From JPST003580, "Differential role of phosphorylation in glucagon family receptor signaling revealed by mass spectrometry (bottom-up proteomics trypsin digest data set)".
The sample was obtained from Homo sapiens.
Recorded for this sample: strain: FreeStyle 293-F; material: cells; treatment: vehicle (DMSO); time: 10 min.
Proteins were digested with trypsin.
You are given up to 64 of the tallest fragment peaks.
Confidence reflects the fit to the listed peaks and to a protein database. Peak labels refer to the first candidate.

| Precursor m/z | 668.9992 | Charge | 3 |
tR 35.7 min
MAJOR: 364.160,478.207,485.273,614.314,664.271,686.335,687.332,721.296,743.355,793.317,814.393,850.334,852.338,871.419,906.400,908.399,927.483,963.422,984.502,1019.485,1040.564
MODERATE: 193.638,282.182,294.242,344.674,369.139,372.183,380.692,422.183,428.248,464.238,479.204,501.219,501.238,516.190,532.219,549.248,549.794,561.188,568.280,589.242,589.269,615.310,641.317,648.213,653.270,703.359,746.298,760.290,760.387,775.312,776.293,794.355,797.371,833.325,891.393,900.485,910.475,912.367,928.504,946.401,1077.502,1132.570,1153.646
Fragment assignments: 686.335 is b6 | 743.355 is b7 | 814.393 is b8 | 927.483 is b9 | 797.371 is b8-17
Best candidate: VENLTEGAIYYFRVMAE (45%)
Observed mass: 2003.976 Da